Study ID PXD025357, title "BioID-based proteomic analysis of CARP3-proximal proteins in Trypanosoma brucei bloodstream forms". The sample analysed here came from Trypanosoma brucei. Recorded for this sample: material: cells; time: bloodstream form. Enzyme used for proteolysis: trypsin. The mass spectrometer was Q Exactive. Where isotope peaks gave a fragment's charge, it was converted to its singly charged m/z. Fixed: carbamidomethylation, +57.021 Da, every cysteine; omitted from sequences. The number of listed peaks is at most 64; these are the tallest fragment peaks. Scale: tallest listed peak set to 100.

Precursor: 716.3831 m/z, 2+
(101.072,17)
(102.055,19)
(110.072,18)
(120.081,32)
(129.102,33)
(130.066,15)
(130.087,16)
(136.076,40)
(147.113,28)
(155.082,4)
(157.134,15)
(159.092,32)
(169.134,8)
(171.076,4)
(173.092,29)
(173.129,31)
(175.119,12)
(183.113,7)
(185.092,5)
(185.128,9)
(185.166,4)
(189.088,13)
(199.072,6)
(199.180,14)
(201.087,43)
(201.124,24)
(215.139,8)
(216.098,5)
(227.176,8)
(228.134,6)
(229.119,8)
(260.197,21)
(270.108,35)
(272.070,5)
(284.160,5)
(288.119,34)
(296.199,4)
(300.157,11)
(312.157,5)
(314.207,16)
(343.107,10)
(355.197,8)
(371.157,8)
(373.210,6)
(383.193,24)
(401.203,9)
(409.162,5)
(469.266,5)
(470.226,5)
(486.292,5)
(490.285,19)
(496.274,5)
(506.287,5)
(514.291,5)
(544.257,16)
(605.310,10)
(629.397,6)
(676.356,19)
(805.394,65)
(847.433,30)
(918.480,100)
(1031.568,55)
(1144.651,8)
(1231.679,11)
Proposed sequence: AESLLIEADTELK - 99%
Modifications: none
Molecular formula: C62H106N14O24
Error: +0.8 ppm
Matched intensity: 65%
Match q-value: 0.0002
Protein: Major vault protein (Tb927.5.4460, Q57Z03)
Protein positions: 710-722
Organism: Trypanosoma brucei
Order not shown by the fragments: A1-E2, T10-E11
Explained peaks:
ion	m/z
y(1)	147.113
y(2)	260.197
y(4)	490.285
y(5)	605.310
y(6)	676.356
y(7)	805.394
y(8)	918.480
y(9)	1031.568
y(10)	1144.651
y(11)	1231.679
b(2)	201.087
b(3)	288.119
b(4)	401.203
b(5)	514.291
y(1)-H2O	129.102
y(1)-NH3	130.087
b(3)-H2O	270.108
b(4)-H2O	383.193
b(5)-H2O	496.274
a(2)	173.092
a(4)	373.210
a(5)	486.292
internal SL-CO	173.129
internal SL-H2O	183.113
internal LL-CO	199.180
internal SL	201.124
internal LL	227.176
internal SLL-H2O	296.199
internal SLL	314.207
E immonium	102.055